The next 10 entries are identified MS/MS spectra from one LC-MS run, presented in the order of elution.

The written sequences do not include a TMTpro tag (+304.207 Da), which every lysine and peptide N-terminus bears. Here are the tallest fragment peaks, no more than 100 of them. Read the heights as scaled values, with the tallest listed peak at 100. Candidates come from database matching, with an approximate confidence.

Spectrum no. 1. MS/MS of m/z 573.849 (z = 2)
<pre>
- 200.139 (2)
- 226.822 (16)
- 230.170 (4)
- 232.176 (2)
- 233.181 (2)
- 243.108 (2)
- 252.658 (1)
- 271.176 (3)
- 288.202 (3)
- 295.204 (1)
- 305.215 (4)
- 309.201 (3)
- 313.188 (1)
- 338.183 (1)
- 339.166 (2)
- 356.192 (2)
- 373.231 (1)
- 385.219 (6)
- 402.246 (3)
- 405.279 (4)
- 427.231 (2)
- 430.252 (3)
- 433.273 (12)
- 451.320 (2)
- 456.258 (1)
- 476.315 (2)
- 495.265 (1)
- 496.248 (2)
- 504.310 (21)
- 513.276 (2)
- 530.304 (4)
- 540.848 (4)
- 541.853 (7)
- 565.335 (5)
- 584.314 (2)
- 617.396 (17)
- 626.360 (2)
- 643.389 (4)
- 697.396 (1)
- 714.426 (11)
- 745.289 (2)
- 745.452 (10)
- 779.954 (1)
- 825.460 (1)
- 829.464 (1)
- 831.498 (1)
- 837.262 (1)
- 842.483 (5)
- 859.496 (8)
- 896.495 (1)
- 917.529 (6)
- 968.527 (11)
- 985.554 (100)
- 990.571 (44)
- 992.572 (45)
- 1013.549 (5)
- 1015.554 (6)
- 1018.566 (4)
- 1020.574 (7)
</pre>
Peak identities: [(504.310, "b2+"), (617.396, "b3+"), (433.273, "b1+"), (714.426, "y6+"), (745.452, "b4+"), (859.496, "b5+"), (385.219, "y3-NH3+"), (565.335, "precursor-NH3++"), (643.389, "y5+"), (305.215, "cleaved tag"), (405.279, "a1+"), (530.304, "y4+"), (288.202, "y2+"), (271.176, "y2-NH3+"), (402.246, "y3+"), (476.315, "a2+"), (513.276, "y4-NH3+"), (356.192, "internal-IQN"), (427.231, "internal-AIQN"), (626.360, "y5-NH3+"), (831.498, "a5+"), (697.396, "y6-NH3+"), (313.188, "internal-AIQ")]
Proposed sequence: QAIQNLR 99%
PTMs: only the fixed ones | Calculated monoisotopic mass: 1145.6841 Da | Bond coverage: 5 of 6 | Neutral mass: 1145.683 Da

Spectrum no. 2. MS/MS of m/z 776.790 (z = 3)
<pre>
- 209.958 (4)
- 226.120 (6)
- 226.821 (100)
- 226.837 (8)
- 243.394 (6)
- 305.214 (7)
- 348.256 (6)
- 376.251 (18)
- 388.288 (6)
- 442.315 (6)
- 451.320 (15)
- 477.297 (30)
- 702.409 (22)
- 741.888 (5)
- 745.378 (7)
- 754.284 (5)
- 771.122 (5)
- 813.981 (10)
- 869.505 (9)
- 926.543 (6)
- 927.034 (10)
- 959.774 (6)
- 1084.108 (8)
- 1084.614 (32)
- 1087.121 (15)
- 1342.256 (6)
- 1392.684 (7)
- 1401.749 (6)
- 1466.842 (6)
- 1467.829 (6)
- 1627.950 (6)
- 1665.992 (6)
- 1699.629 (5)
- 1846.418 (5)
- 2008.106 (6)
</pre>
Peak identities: [(477.297, "b2+"), (702.409, "b4+"), (376.251, "b1+"), (451.320, "y1+"), (813.981, "y9++"), (869.505, "y10-NH3++"), (305.214, "cleaved tag"), (926.543, "y11++"), (348.256, "a1+"), (442.315, "y2++"), (771.122, "precursor-NH3+++")]
Proposed sequence: ATPQPSSETLEKK 90%
PTMs: only the fixed ones | Calculated monoisotopic mass: 2327.3518 Da | Bond coverage: 5 of 12 | Neutral mass: 2327.348 Da

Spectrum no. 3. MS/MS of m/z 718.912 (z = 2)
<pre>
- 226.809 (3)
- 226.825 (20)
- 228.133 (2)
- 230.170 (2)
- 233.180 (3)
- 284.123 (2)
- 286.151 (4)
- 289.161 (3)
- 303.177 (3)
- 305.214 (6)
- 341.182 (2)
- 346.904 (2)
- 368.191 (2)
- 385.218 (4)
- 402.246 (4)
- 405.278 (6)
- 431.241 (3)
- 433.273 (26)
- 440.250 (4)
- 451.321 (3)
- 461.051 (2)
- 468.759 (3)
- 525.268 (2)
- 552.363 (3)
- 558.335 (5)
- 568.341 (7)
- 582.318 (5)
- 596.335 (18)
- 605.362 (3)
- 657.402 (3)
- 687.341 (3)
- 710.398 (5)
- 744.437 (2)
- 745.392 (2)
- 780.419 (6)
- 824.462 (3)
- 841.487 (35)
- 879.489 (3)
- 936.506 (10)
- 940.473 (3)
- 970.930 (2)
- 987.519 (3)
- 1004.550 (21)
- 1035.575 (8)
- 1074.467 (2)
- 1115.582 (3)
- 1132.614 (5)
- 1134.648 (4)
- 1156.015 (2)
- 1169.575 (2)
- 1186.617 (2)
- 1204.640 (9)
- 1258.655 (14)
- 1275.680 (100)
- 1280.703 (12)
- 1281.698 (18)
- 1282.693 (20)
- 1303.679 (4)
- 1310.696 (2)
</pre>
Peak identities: [(841.487, "y8+"), (433.273, "b1+"), (1004.550, "y9+"), (596.335, "b2+"), (936.506, "b6+"), (1035.575, "b7+"), (568.341, "a2+"), (405.278, "a1+"), (305.214, "cleaved tag"), (780.419, "b4+"), (558.335, "y5+"), (710.398, "precursor-NH3++"), (286.151, "y2-NH3+"), (440.250, "internal-PSVGV"), (1134.648, "b8+"), (402.246, "y3+"), (385.218, "y3-NH3+"), (879.489, "b5+"), (987.519, "y9-NH3+"), (657.402, "y6+"), (824.462, "y8-NH3+"), (303.177, "y2+"), (744.437, "y7+"), (341.182, "internal-PSVG")]
Proposed sequence: QYPSVGVVQR 99%
PTMs: only the fixed ones | Calculated monoisotopic mass: 1435.8108 Da | Bond coverage: 8 of 9 | Neutral mass: 1435.809 Da

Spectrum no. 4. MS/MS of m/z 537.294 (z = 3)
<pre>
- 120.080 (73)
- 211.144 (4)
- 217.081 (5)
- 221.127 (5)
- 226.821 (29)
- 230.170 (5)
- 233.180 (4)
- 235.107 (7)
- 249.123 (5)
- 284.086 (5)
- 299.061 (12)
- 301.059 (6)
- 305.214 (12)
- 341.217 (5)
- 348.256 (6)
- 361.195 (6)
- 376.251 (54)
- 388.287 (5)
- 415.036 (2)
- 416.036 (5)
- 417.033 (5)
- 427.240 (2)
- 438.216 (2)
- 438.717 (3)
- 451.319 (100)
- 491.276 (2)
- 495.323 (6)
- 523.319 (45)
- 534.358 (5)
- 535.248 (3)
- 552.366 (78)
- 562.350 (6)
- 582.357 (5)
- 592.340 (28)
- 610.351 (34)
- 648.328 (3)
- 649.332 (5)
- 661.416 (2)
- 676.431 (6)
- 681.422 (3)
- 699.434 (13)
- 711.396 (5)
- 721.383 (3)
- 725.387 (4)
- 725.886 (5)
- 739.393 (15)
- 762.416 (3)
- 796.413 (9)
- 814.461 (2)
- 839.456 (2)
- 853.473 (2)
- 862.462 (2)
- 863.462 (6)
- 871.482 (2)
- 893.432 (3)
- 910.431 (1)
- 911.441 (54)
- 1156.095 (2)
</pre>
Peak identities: [(451.319, "y1+"), (552.366, "y2+"), (120.080, "imm. F"), (911.441, "b6+"), (376.251, "b1+"), (523.319, "b2+"), (610.351, "b3+"), (592.340, "b3-H2O+"), (739.393, "b4+"), (699.434, "y3+"), (305.214, "cleaved tag"), (796.413, "b5+"), (235.107, "internal-FS"), (495.323, "a2+"), (348.256, "a1+"), (221.127, "internal-FT-CO"), (534.358, "y2-H2O+"), (582.357, "a3+"), (711.396, "a4+"), (217.081, "internal-SE"), (341.217, "y3-H2O++"), (249.123, "internal-FT"), (681.422, "y3-H2O+"), (893.432, "b6-H2O+"), (721.383, "b4-H2O+"), (814.461, "y4+"), (427.240, "y5-H2O++"), (853.473, "y5-H2O+"), (871.482, "y5+")]
Proposed sequence: AFSEGDFTK 99%
PTMs: only the fixed ones | Calculated monoisotopic mass: 1608.8645 Da | Bond coverage: 8 of 8 | Neutral mass: 1608.860 Da

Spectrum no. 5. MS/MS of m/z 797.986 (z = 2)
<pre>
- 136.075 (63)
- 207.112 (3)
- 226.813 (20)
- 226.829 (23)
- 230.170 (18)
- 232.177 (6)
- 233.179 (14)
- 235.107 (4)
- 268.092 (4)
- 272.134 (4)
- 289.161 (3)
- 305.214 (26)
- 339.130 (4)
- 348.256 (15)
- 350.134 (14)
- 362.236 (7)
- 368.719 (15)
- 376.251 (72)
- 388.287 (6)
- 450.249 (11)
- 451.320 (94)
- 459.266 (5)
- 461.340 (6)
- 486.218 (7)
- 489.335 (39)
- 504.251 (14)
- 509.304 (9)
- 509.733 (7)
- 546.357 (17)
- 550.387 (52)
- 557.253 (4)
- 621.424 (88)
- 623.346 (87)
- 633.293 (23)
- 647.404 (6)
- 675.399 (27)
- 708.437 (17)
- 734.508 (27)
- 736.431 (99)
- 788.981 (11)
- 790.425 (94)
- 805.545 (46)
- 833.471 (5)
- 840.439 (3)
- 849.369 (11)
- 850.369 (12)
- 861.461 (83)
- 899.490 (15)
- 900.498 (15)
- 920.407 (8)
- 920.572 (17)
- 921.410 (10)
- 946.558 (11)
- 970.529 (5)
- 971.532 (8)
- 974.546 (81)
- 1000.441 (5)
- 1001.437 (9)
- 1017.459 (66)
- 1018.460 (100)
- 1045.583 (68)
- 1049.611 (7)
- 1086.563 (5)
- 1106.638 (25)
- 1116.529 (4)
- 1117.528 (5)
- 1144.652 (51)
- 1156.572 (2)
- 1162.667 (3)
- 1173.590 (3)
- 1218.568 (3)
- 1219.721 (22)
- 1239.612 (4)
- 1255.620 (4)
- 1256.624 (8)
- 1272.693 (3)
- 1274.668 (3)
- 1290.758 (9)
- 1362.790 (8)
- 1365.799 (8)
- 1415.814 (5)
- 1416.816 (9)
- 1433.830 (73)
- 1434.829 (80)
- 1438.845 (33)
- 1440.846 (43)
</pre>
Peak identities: [(451.320, "y1+"), (790.425, "b5+"), (621.424, "y3+"), (861.461, "b6+"), (974.546, "b7+"), (376.251, "b1+"), (1045.583, "b8+"), (550.387, "y2+"), (1144.652, "b9+"), (805.545, "y5+"), (489.335, "b2+"), (734.508, "y4+"), (675.399, "b4+"), (305.214, "cleaved tag"), (1106.638, "y8+"), (1219.721, "y9+"), (920.572, "y6+"), (546.357, "b3+"), (348.256, "a1+"), (946.558, "a7+"), (788.981, "precursor-H2O++"), (1049.611, "y7+"), (647.404, "a4+"), (461.340, "a2+"), (833.471, "a6+")]
Proposed sequence: ALGEDAIAVK 99%
PTMs: only the fixed ones | Calculated monoisotopic mass: 1593.9587 Da | Bond coverage: 9 of 9 | Neutral mass: 1593.957 Da
Probably mixed in: GFNIYADSTVPATDESQNR (3+), giving y2+ 289.161, y4+ 504.251, b2+ 509.304, b3+ 623.346, y5+ 633.293, b4+ 736.431, y7+ 849.369, b5+ 899.490, y8+ 920.407, b6+ 970.529, y9+ 1017.459, y10+ 1116.529

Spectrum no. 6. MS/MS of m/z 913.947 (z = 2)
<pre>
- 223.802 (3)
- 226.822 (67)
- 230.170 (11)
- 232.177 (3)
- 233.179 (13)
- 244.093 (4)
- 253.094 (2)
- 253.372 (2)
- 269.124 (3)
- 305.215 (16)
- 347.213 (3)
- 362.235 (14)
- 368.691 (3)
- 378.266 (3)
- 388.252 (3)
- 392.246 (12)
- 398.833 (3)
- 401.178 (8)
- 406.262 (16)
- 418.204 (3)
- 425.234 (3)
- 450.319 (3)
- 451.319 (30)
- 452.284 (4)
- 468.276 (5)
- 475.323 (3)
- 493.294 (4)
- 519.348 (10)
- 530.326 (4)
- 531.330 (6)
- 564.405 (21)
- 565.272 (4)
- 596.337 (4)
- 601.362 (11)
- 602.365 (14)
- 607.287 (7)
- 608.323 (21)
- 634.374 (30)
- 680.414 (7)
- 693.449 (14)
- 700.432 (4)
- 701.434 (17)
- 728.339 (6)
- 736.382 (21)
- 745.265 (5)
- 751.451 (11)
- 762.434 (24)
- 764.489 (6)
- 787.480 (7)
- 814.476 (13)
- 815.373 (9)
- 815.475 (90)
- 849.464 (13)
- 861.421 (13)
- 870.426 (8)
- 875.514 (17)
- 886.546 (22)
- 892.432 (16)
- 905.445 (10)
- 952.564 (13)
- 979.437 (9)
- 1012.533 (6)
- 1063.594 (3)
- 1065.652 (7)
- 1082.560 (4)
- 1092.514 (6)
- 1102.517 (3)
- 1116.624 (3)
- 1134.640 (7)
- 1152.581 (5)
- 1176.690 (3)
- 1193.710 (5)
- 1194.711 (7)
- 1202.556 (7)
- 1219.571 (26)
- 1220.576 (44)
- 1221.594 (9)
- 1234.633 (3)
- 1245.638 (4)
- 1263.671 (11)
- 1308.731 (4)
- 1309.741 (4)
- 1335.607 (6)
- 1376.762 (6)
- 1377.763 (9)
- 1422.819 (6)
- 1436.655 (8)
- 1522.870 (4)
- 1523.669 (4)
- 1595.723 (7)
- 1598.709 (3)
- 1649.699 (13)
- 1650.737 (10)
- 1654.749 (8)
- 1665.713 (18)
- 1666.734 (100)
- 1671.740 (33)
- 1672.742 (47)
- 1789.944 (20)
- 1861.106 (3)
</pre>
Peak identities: [(1219.571, "y9+"), (608.323, "b3+"), (736.382, "b4+"), (305.215, "cleaved tag"), (849.464, "b5+"), (392.246, "b1+"), (905.445, "precursor-NH3++"), (815.373, "y6+"), (401.178, "y3-NH3+"), (1202.556, "y9-NH3+"), (1012.533, "b6+"), (728.339, "y5+"), (493.294, "b2+"), (565.272, "y4+"), (418.204, "y3+")]
Proposed sequence: STDQIYSYFNER 90%
PTMs: only the fixed ones | Calculated monoisotopic mass: 1825.8807 Da | Bond coverage: 9 of 11 | Neutral mass: 1825.879 Da
Probably mixed in: TIDQLSTAELK (2+), giving y1+ 451.319, b2+ 519.348, y2+ 564.405, b3+ 634.374, y3+ 693.449, b4+ 762.434, y4+ 764.489, b5+ 875.514, y6+ 952.564, b7+ 1063.594, y7+ 1065.652, b8+ 1134.640, y8+ 1193.710, b9+ 1263.671, y9+ 1308.731, b10+ 1376.762

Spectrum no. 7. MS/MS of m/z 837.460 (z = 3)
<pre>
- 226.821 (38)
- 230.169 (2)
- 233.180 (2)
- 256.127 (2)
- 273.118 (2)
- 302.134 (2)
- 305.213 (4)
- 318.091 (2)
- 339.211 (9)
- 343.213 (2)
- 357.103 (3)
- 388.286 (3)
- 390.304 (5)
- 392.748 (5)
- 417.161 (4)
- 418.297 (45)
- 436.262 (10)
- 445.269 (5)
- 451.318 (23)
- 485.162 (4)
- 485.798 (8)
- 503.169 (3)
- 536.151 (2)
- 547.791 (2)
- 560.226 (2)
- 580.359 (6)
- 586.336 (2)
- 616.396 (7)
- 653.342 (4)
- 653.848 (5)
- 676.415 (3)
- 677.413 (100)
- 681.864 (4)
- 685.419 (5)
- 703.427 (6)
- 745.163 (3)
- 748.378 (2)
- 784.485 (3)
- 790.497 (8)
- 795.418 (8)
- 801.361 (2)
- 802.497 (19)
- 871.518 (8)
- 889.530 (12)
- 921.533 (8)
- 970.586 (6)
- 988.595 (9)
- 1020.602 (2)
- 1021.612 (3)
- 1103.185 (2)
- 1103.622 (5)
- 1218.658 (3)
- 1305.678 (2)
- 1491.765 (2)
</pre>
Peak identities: [(677.413, "y3+"), (418.297, "b1+"), (451.318, "y1+"), (802.497, "b5+"), (889.530, "b6+"), (988.595, "b7+"), (339.211, "y3++"), (921.533, "y5+"), (790.497, "y4+"), (871.518, "b6-H2O+"), (616.396, "b3+"), (970.586, "b7-H2O+"), (703.427, "b4+"), (580.359, "y2+"), (1103.622, "b8+"), (685.419, "b4-H2O+"), (390.304, "a1+"), (305.213, "cleaved tag"), (417.161, "internal-SVDD"), (784.485, "b5-H2O+"), (1021.612, "y6+ isotope"), (1218.658, "b9+"), (302.134, "internal-SVD"), (273.118, "internal-SGQ"), (1020.602, "y6+"), (1305.678, "b10+"), (318.091, "internal-DDS")]
Proposed sequence: IPTSVSVDDSGQVMIPEK 99%
PTMs: only the fixed ones | Calculated monoisotopic mass: 2509.3595 Da | Bond coverage: 15 of 17 | Neutral mass: 2509.358 Da

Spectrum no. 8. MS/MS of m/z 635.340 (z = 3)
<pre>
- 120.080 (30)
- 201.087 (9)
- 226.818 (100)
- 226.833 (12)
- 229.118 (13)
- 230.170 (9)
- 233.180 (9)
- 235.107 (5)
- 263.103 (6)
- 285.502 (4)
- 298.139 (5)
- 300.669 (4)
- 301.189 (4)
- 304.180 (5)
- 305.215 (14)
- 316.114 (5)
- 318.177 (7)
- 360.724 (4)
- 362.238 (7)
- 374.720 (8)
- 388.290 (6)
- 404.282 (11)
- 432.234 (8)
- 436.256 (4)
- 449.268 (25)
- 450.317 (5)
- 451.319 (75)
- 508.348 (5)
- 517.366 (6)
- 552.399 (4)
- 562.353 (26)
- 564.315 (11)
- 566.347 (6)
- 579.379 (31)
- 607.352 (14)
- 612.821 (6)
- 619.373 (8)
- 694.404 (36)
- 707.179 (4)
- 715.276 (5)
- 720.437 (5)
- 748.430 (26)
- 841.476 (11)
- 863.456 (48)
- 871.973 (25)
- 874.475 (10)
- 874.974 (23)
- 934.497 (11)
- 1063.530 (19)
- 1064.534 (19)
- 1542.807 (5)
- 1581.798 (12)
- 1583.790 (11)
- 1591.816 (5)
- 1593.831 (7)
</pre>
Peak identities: [(451.319, "y1+"), (863.456, "b5+"), (694.404, "y3+"), (579.379, "y2+"), (120.080, "imm. F"), (562.353, "y2-NH3+"), (748.430, "b4+"), (449.268, "b2+"), (1064.534, "b7+ isotope"), (1063.530, "b7+"), (305.215, "cleaved tag"), (607.352, "a3+"), (229.118, "internal-LD"), (934.497, "b6+"), (841.476, "y4+"), (201.087, "internal-AE"), (362.238, "b1+"), (263.103, "internal-FD"), (235.107, "internal-FD-CO"), (316.114, "internal-DAE"), (720.437, "a4+")]
Proposed sequence: GSWLDAEFDQK 99%
PTMs: only the fixed ones | Calculated monoisotopic mass: 1902.9973 Da | Bond coverage: 9 of 10 | Neutral mass: 1902.998 Da

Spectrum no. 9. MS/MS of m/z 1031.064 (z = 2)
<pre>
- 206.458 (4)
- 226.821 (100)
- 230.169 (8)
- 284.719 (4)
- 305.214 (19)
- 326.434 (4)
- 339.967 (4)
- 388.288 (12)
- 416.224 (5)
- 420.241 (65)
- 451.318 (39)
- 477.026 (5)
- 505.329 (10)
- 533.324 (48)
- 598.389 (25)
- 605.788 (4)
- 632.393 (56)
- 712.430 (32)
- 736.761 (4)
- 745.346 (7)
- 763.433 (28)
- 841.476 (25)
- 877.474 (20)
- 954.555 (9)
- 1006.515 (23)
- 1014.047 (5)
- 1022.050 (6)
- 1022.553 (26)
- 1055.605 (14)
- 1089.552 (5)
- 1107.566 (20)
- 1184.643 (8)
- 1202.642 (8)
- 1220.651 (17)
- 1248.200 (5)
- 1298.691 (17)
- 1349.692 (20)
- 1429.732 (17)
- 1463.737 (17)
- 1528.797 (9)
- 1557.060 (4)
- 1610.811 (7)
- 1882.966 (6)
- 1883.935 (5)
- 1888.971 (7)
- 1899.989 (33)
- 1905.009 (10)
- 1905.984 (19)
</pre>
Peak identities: [(420.241, "b1+"), (632.393, "b3+"), (533.324, "b2+"), (451.318, "y1+"), (712.430, "y3+"), (763.433, "b4+"), (1022.553, "precursor-NH3++"), (598.389, "y2+"), (841.476, "y4+"), (1006.515, "b6+"), (1349.692, "b9+"), (1107.566, "b7+"), (877.474, "b5+"), (305.214, "cleaved tag"), (1463.737, "b10+"), (1298.691, "y8+"), (1429.732, "y9+"), (1220.651, "b8+"), (1055.605, "y6+"), (505.329, "a2+"), (1528.797, "y10+"), (954.555, "y5+"), (1202.642, "b8-H2O+"), (1184.643, "y7+"), (1610.811, "b11+"), (1022.050, "precursor-H2O++"), (1089.552, "b7-H2O+")]
Proposed sequence: DIVMNETLENFK 99%
PTMs: only the fixed ones | Calculated monoisotopic mass: 2060.1109 Da | Bond coverage: 11 of 11 | Neutral mass: 2060.113 Da

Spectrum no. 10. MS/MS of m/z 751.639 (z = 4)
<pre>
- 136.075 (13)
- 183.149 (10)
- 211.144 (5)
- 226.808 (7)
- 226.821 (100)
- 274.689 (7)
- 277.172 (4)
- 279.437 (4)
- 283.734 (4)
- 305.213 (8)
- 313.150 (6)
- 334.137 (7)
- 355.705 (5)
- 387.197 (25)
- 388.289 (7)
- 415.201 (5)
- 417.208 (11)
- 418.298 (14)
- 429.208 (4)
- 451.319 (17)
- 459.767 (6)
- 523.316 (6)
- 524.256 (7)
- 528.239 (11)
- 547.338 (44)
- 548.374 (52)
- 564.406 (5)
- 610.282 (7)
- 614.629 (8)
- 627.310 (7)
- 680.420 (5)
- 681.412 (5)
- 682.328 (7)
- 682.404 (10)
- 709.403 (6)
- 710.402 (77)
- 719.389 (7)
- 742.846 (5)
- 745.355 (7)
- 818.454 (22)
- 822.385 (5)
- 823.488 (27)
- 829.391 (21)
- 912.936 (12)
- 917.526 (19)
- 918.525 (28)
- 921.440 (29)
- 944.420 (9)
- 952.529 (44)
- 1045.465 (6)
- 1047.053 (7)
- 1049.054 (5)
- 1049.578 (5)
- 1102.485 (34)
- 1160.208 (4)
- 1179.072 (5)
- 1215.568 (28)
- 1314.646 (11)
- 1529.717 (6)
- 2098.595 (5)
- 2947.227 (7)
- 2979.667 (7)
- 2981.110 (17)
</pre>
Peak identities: [(710.402, "b3+"), (952.529, "b5+"), (547.338, "b2+"), (1102.485, "y10+"), (921.440, "y17++"), (1215.568, "y11+"), (823.488, "b4+"), (387.197, "y3+"), (829.391, "y7+"), (418.298, "b1+"), (136.075, "imm. Y"), (912.936, "y17-NH3++"), (1314.646, "y12+"), (528.239, "internal-PTNSQ"), (682.404, "a3+"), (183.149, "internal-PL-CO"), (944.420, "y8+"), (614.629, "y17+++"), (305.213, "cleaved tag"), (627.310, "internal-PTNSQV"), (524.256, "y4+"), (682.328, "y6+"), (313.150, "internal-PTN"), (1045.465, "y9+"), (1529.717, "y14+"), (211.144, "internal-PL"), (1049.578, "b6+"), (822.385, "y15++"), (415.201, "y7++"), (429.208, "internal-NSQV")]
Proposed sequence: IEYIEPLPTNSQVLGTDFGTHPDR 99%
PTMs: only the fixed ones | Calculated monoisotopic mass: 3002.5310 Da | Bond coverage: 18 of 23 | Neutral mass: 3002.527 Da

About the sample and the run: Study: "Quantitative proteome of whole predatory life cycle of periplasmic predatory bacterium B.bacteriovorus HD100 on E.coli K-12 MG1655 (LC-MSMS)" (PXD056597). Sample source (organism): Bdellovibrio bacteriovorus HD100. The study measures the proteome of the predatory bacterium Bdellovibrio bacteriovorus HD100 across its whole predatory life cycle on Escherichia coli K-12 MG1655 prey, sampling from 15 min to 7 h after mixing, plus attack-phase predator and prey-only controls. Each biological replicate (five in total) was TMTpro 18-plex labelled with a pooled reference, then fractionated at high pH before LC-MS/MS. Recorded for this sample: strain: HD100 and K-12 MG1655; material: cell pellet; genotype: wild type; medium: Ca/HEPES buffer. Digested with trypsin. Instrument = Orbitrap Fusion Lumos.